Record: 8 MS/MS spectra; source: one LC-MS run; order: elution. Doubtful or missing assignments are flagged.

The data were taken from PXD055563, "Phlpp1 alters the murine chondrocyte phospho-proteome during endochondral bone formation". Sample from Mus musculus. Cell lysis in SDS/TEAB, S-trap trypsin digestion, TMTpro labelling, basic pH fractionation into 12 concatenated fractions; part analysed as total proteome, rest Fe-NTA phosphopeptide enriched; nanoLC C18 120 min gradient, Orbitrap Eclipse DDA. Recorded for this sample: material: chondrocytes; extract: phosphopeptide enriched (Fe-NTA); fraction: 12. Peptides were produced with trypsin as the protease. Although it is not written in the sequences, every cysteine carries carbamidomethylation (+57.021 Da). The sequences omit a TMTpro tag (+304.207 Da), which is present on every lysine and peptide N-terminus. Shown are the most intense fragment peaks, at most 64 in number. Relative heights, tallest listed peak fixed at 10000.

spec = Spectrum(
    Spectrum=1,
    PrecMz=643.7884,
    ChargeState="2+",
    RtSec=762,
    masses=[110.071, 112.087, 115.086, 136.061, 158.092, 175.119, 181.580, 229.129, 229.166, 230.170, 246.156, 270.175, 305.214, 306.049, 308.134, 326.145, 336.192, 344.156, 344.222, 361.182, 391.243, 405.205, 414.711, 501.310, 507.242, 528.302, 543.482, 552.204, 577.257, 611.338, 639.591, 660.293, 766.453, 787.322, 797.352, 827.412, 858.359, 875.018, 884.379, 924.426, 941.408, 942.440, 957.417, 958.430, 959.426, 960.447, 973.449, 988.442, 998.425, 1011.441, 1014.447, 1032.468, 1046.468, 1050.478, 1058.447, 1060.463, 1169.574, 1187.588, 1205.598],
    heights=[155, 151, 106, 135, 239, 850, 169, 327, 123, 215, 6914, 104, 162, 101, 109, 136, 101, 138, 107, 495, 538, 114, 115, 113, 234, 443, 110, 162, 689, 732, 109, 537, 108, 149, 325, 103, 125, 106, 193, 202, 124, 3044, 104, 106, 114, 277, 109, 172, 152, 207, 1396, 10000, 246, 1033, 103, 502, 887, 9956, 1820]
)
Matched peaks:
imm H 110.07
imm R-NH3 112.09
y1-NH3 158.09
y1 175.12
y2-NH3 229.13
y2 246.16
whole tag 305.21
y3-NH3 344.16
y3 361.18
b5-H3PO4^2 414.71
a2 501.31
y5 577.26
y6-H3PO4 660.29
b4 797.35
Potential peptides:
- SHT(+79.97)SEDAR [0.60]
- S(+79.97)HTSEDAR [0.35]
These differ only in where the modification sits.

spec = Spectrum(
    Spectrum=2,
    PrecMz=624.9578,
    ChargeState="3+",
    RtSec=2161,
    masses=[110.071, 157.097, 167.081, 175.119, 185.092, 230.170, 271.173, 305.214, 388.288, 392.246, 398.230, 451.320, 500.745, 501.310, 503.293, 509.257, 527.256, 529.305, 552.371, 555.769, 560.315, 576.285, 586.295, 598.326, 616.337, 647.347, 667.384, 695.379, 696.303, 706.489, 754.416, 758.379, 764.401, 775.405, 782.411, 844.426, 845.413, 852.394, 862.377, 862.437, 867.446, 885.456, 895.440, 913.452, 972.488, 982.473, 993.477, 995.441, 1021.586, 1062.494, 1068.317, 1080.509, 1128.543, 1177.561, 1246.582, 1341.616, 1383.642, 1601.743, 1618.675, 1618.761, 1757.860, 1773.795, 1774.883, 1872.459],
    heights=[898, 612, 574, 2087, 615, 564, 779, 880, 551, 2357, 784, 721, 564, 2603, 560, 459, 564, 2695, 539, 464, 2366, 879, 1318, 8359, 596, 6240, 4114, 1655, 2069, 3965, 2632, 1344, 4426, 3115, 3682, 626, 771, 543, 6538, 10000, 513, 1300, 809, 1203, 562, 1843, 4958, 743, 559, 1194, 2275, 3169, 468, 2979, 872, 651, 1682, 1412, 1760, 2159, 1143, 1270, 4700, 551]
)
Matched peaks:
imm H 110.07
int(PS-CO) 157.10
int(PS-H2O) 167.08
y1 175.12
int(PS) 185.09
y2-NH3 271.17
whole tag 305.21
b1 392.25
b7-H3PO4^2 500.75
a2 501.31
y4 503.29
b2 529.31
y5 560.32
b3-H3PO4 598.33
y6 647.35
b4-H3PO4 695.38
b3 696.30
y7-NH3 758.38
y7 775.41
b5-H3PO4 782.41
y8-H2O 844.43
y8-NH3 845.41
b5-H2O 862.38
y8 862.44
b6-H3PO4 913.45
y9 993.48
y10-H2O 1062.49
y10 1080.51
b8-H3PO4 1128.54
y11 1177.56
y12-H3PO4 1246.58
y13-H3PO4 1383.64
Potential peptides:
- SHS(+79.97)PSMSQSGSQLR [0.99]

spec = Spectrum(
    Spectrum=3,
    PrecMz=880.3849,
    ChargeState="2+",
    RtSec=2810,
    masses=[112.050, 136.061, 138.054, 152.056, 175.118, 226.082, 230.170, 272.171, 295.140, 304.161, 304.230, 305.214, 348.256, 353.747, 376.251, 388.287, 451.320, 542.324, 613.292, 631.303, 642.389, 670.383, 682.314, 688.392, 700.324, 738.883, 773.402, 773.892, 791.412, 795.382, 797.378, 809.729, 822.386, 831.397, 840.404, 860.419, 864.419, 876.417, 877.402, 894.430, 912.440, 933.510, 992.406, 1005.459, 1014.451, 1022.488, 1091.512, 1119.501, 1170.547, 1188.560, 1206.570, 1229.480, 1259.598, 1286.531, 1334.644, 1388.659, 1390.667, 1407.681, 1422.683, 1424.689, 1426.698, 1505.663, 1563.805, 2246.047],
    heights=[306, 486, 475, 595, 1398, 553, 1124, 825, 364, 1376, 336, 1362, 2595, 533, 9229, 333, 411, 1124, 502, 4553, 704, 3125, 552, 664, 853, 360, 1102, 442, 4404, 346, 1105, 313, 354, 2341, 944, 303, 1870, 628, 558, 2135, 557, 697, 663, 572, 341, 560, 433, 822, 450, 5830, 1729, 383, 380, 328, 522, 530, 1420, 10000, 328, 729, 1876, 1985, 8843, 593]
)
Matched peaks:
y1 175.12
y2 304.16
whole tag 305.21
a1 348.26
b1 376.25
b3-H3PO4 542.32
y5-H2O 613.29
y5 631.30
b4-H3PO4 670.38
y6-H3PO4 700.32
y7-H3PO4 797.38
prec-H3PO4^2 831.40
y8-H3PO4 894.43
y8 992.41
y9-H3PO4 1022.49
y11-H3PO4 1286.53
Potential peptides:
- APS(+79.97)QPPS(+79.97)PTEER [0.99]

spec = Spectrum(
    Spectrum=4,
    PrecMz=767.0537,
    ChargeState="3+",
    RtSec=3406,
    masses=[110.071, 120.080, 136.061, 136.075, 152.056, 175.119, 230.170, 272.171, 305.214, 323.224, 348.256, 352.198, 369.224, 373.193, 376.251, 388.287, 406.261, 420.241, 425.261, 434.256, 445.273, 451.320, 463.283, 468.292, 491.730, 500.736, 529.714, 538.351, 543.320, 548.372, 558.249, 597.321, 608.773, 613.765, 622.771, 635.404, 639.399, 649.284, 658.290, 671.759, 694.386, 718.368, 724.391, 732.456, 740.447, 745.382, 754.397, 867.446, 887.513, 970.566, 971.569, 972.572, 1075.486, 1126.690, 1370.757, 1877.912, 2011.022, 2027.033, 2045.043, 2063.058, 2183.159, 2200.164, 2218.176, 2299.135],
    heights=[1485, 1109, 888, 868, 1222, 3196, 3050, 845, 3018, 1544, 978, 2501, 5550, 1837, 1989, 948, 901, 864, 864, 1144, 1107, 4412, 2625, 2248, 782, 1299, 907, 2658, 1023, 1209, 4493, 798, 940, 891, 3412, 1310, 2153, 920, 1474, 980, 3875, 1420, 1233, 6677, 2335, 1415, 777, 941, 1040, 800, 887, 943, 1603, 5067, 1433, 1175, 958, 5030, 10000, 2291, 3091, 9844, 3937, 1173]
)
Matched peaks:
y1 175.12
y2 272.17
whole tag 305.21
a1 348.26
y3-NH3 352.20
y3 369.22
b1 376.25
b2-H2O 445.27
b2 463.28
y4 468.29
y6 694.39
b9-H3PO4^2 754.40
b11-H3PO4^2 867.45
b8-H3PO4 1075.49
y7 1126.69
y9 1370.76
prec 2299.14
Potential peptides:
- ASPS(+79.97)SDEDKPEVPPR [0.50]
- ASPSS(+79.97)DEDKPEVPPR [0.45]
- AS(+79.97)PSSDEDKPEVPPR [0.05]
These differ only in where the modification sits.

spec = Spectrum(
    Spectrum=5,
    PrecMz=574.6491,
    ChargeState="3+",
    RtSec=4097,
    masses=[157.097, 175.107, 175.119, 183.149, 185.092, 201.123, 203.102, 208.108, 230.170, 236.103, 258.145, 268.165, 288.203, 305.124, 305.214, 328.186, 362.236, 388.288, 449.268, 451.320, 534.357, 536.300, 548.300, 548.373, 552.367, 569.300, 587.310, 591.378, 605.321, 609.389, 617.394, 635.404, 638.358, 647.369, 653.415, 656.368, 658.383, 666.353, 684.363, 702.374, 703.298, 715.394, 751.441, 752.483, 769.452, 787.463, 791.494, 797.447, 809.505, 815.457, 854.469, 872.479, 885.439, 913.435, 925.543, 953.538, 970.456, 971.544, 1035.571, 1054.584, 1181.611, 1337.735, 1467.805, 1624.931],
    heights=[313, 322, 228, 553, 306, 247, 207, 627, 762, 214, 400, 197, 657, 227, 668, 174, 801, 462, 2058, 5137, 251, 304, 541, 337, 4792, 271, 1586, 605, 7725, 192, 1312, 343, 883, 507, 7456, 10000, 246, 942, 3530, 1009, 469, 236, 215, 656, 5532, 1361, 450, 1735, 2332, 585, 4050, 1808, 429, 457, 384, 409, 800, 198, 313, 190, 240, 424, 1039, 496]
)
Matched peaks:
int(GV) 157.10
int(TT-CO) 175.11
int(TT-H2O) 185.09
int(VT) 201.12
int(TT) 203.10
int(GVT) 258.15
int(PLG) 268.17
whole tag 305.21
b1 362.24
b2 449.27
y1 451.32
y2-H2O 534.36
b3 536.30
y2 552.37
b4-H3PO4 605.32
y3-H2O 635.40
y3 653.42
b5-H3PO4 702.37
b4 703.30
y4 752.48
y5-H2O 791.49
y5 809.51
b6-H3PO4 815.46
b7-H3PO4 872.48
a6 885.44
b6 913.44
b7 970.46
b8-H3PO4 971.54
Potential peptides:
- GSSS(+79.97)PLGVTTK [0.98]

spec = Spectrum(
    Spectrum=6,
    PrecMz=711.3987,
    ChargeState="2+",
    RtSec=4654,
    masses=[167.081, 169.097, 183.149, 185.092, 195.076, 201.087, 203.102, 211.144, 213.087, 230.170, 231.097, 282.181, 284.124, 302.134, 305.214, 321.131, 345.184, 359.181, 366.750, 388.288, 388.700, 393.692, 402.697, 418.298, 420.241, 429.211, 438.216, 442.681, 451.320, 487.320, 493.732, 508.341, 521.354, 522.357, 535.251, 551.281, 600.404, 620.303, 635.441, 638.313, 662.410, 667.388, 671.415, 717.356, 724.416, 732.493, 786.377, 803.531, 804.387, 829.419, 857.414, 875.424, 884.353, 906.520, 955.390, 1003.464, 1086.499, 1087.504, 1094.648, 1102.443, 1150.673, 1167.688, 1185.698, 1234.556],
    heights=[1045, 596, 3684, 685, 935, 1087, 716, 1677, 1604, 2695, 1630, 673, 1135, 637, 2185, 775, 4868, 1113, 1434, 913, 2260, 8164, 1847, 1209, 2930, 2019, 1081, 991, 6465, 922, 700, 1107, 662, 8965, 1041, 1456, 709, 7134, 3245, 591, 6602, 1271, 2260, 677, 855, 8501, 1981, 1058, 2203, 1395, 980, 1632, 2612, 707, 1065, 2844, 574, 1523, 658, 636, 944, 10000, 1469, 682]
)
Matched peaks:
whole tag 305.21
b1 418.30
y1 451.32
b2-H3PO4 487.32
y2 508.34
b3-H3PO4 600.40
prec-H3PO4^2 662.41
y4 724.42
y6-H3PO4 906.52
Potential peptides:
- LS(+79.97)LSEGK [0.90]

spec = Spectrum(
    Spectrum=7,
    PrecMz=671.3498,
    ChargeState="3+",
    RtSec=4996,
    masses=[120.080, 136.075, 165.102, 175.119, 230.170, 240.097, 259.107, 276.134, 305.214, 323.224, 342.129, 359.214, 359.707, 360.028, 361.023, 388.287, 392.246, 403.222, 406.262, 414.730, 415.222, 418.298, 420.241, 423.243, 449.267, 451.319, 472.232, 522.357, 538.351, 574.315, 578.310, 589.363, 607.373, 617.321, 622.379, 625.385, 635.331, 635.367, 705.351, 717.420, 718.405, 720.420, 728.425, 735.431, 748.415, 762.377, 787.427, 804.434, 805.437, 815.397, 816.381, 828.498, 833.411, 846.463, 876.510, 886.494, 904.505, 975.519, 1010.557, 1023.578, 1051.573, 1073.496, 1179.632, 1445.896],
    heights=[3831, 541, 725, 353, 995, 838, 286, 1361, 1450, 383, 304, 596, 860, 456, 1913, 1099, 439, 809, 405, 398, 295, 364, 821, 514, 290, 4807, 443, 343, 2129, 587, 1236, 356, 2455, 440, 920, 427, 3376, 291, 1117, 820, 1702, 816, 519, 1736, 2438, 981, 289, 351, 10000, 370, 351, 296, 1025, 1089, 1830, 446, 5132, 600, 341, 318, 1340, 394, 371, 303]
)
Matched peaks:
imm F 120.08
int(FQ) 276.13
whole tag 305.21
b1 392.25
b2 449.27
y1 451.32
y5-H2O^2 472.23
y2 538.35
b3 578.31
y3-H3PO4 607.37
b4-H2O 617.32
b4 635.33
y3 705.35
a5 720.42
y4-H3PO4 735.43
b5 748.42
b6-H2O 787.43
b6 805.44
y4-H2O 815.40
y4-NH3 816.38
y4 833.41
a7 876.51
b7-H2O 886.49
b7 904.51
y6-H3PO4 1010.56
a8 1023.58
b8 1051.57
b9 1179.63
Potential peptides:
- SGEGLGVFQQS(+79.97)SK [0.95]

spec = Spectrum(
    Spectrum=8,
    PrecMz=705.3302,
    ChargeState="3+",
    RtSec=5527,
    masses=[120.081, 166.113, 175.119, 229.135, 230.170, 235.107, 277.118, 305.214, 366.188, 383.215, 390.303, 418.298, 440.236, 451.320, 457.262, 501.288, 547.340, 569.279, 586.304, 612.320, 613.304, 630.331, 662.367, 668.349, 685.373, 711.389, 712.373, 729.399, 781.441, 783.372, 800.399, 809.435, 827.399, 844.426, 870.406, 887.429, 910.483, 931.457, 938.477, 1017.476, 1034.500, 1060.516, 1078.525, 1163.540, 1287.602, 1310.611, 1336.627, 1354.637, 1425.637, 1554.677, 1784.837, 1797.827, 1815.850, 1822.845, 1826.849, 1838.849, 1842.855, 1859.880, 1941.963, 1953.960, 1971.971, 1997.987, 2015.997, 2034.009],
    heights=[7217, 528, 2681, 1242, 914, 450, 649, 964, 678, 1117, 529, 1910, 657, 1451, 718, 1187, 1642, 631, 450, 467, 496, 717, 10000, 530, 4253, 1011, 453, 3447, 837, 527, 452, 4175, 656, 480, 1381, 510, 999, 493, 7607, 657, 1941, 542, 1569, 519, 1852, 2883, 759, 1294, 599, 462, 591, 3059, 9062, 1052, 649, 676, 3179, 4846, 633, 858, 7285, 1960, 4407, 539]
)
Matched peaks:
imm F 120.08
y2^2 166.11
y1 175.12
int(FS) 235.11
int(FE) 277.12
whole tag 305.21
a1 390.30
b1 418.30
y4-H3PO4 501.29
b2 547.34
y5-H3PO4 630.33
b3 662.37
y6-H3PO4 729.40
a4 781.44
b4 809.44
y7-H3PO4 844.43
a5 910.48
y8-H3PO4 931.46
b5 938.48
y9-H3PO4 1078.53
b8 1287.60
y11-H3PO4 1354.64
Potential peptides:
- LEDFEFSDVETS(+79.97)RR [0.80]
- LEDFEFSDVET(+79.97)SRR [0.20]
These differ only in where the modification sits.